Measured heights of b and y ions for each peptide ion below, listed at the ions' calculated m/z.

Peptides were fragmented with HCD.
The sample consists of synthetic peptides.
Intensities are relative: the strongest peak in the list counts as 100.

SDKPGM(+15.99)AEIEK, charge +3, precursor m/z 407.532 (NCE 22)
147.113 : 28 [y1], 203.066 : 25 [b2],
276.155 : 5 [y2], 295.163 : 5 [y5++],
316.639 : 13 [b6++], 352.158 : 3 [b7++],
368.681 : 3 [y6++], 389.239 : 25 [y3],
416.679 : 3 [b8++], 445.718 : 26 [y8++],
509.766 : 100 [y9++], 518.282 : 17 [y4],
567.279 : 92 [y10++], 589.319 : 31 [y5],
632.271 : 5 [b6], 703.308 : 4 [b7],
736.355 : 2 [y6], 793.376 : 3 [y7],
832.351 : 4 [b8], 890.429 : 16 [y8]

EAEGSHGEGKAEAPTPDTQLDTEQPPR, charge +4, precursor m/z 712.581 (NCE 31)
175.119 : 43 [y1], 185.116 : 3 [y3++],
201.087 : 11 [b2], 272.172 : 19 [y2],
369.224 : 86 [y3], 497.283 : 54 [y4],
626.326 : 33 [y5], 675.800 : 4 [b14++],
726.323 : 25 [b15++], 727.373 : 60 [y6],
749.363 : 26 [y13++], 797.306 : 5 [b8],
832.363 : 27 [b17++], 842.400 : 100 [y7],
882.887 : 13 [b18++], 946.917 : 17 [b19++],
955.484 : 59 [y8], 1083.543 : 11 [y9],
1253.539 : 14 [b13]

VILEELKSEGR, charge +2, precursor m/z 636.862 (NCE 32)
175.119 : 22 [y1], 213.160 : 65 [b2],
232.140 : 21 [y2], 326.244 : 14 [b3],
345.201 : 2 [y6++], 361.183 : 5 [y3],
409.722 : 9 [y7++], 448.215 : 36 [y4],
455.286 : 9 [b4], 474.243 : 22 [y8++],
530.785 : 94 [y9++], 576.310 : 42 [y5],
584.329 : 7 [b5], 587.327 : 37 [y10++],
689.394 : 40 [y6], 697.413 : 2 [b6],
818.437 : 46 [y7], 912.540 : 2 [b8],
947.479 : 63 [y8], 1060.563 : 100 [y9],
1173.647 : 4 [y10]

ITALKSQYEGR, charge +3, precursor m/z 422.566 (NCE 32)
175.119 : 4 [y1], 215.139 : 8 [b2],
232.140 : 13 [y2], 286.176 : 3 [b3],
361.183 : 5 [y3], 434.220 : 30 [y7++],
490.762 : 12 [y8++], 524.246 : 13 [y4],
526.280 : 13 [y9++], 576.804 : 19 [y10++],
652.305 : 14 [y5], 739.337 : 100 [y6],
867.432 : 39 [y7], 980.516 : 8 [y8]

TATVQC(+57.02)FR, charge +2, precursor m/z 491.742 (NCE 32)
173.092 : 51 [b2], 175.119 : 13 [y1],
274.140 : 15 [b3], 305.642 : 7 [y4++],
322.187 : 6 [y2], 373.208 : 1 [b4],
405.700 : 5 [y6++], 441.219 : 1 [y7++],
482.218 : 31 [y3], 501.267 : 1 [b5],
610.277 : 100 [y4], 709.345 : 43 [y5],
810.393 : 76 [y6], 881.430 : 5 [y7]

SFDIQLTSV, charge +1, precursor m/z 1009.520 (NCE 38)
118.086 : 1 [y1], 205.118 : 4 [y2],
235.108 : 33 [b2], 306.166 : 1 [y3],
350.135 : 100 [b3], 463.219 : 8 [b4],
591.277 : 2 [b5], 704.361 : 1 [b6]

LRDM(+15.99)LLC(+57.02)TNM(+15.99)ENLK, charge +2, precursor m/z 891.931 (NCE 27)
147.113 : 72 [y1], 260.197 : 64 [y2],
270.192 : 17 [b2], 374.240 : 70 [y3],
385.219 : 43 [b3], 503.282 : 34 [y4],
645.339 : 29 [b5], 758.423 : 100 [b6],
762.336 : 58 [b12++], 764.361 : 21 [y6],
818.878 : 95 [b13++], 865.408 : 21 [y7],
918.454 : 55 [b7], 1019.501 : 19 [b8],
1025.439 : 46 [y8], 1133.544 : 35 [b9],
1138.523 : 17 [y9], 1280.580 : 17 [b10],
1409.622 : 43 [b11], 1523.665 : 23 [b12],
1636.749 : 26 [b13]

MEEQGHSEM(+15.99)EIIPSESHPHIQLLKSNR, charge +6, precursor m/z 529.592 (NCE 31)
175.119 : 3 [y1], 252.648 : 1 [y4++],
261.090 : 11 [b2], 289.162 : 1 [y2],
365.732 : 1 [y6++], 376.194 : 4 [y3],
390.133 : 2 [b3], 402.575 : 4 [y10+++],
448.262 : 1 [y11+++], 464.677 : 4 [b8++],
477.272 : 2 [y12+++], 486.303 : 4 [y8++],
504.289 : 12 [y4], 518.192 : 1 [b4],
538.195 : 16 [b9++], 549.297 : 10 [y14+++],
554.833 : 4 [y9++], 581.648 : 100 [y15+++],
602.716 : 30 [b10++], 603.359 : 22 [y10++],
617.373 : 5 [y5], 619.343 : 5 [y16+++],
659.258 : 2 [b11++], 671.889 : 3 [y11++],
712.272 : 1 [b6], 715.405 : 5 [y12++],
730.457 : 5 [y6], 772.340 : 2 [b20+++],
779.926 : 6 [y13++], 799.304 : 1 [b7],
823.442 : 16 [y14++], 858.516 : 5 [y7],
871.968 : 2 [y15++], 928.346 : 3 [b8],
971.600 : 3 [y8], 1075.382 : 2 [b9],
1108.659 : 1 [y9], 1204.425 : 6 [b10],
1205.711 : 3 [y10]

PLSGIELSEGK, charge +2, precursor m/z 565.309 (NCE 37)
147.113 : 29 [y1], 204.134 : 56 [y2],
211.144 : 63 [b2], 298.176 : 18 [b3],
333.177 : 21 [y3], 355.198 : 13 [b4],
420.209 : 69 [y4], 533.293 : 43 [y5],
597.324 : 6 [b6], 662.336 : 32 [y6],
775.420 : 11 [y7], 832.441 : 23 [y8],
919.473 : 100 [y9], 1032.557 : 29 [y10]

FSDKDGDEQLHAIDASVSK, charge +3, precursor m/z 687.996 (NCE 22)
147.113 : 21 [y1], 234.145 : 56 [y2],
235.108 : 14 [b2], 350.135 : 9 [b3],
464.248 : 51 [y9++], 478.230 : 15 [b4],
491.282 : 44 [y5], 511.707 : 13 [b9++],
520.790 : 16 [y10++], 593.257 : 28 [b5],
606.309 : 25 [y6], 636.778 : 100 [b11++],
649.341 : 87 [y12++], 672.297 : 82 [b12++],
719.393 : 34 [y7], 728.839 : 15 [b13++],
735.365 : 48 [y14++], 765.305 : 47 [b7],
786.352 : 62 [b14++], 790.430 : 60 [y8],
792.879 : 64 [y15++], 856.926 : 23 [y16++],
865.387 : 52 [b16++], 914.440 : 22 [y17++],
914.921 : 37 [b17++], 927.489 : 24 [y9],
958.437 : 33 [b18++], 1135.490 : 17 [b10]